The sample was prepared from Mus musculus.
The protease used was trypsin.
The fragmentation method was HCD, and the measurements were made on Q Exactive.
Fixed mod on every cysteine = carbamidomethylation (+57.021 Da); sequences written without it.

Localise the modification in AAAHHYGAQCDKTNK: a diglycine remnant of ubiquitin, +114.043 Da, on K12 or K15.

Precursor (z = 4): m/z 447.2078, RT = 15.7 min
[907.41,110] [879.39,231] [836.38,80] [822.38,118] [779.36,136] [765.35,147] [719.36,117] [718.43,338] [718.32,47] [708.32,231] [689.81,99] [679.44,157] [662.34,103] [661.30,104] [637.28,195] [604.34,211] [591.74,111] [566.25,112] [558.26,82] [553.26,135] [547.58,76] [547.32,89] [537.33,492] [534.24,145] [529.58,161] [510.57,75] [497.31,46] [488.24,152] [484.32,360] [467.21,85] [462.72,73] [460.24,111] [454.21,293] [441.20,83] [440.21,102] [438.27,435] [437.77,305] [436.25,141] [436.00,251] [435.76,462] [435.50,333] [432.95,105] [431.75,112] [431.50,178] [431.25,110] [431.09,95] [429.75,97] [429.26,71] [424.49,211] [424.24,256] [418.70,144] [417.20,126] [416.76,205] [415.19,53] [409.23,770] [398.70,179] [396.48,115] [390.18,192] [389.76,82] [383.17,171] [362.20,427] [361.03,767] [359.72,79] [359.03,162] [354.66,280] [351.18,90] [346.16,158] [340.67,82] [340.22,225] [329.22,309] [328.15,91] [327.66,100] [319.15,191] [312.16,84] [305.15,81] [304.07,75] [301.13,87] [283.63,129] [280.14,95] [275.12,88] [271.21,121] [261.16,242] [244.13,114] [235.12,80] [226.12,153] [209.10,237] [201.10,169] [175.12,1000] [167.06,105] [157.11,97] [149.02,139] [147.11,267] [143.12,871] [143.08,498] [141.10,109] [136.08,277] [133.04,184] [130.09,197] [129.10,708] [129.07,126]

Result: site K12, AAAHHYGAQCDK(gg)TNK. Agreement with y1 at 147.11 and y3 at 362.20 is found for K12 but not for K15.

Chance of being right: 0.99
Fragment matches: [(147.11, "y1"), (261.16, "y2"), (362.20, "y3"), (604.34, "y4"), (719.36, "y5"), (879.39, "y6"), (440.21, "y6++"), (718.32, "y11++"), (822.38, "y13++"), (143.08, "b2"), (351.18, "b4"), (488.24, "b5"), (708.32, "b7"), (354.66, "b7++"), (779.36, "b8"), (390.18, "b8++"), (907.41, "b9"), (454.21, "b9++"), (591.74, "b11++"), (129.10, "y1-H2O"), (130.09, "y1-NH3"), (244.13, "y2-NH3"), (460.24, "a5"), (280.14, "int AAH"), (346.16, "int AHH"), (417.20, "int AAHH"), (133.04, "immonium C(cam)"), (136.08, "immonium Y")]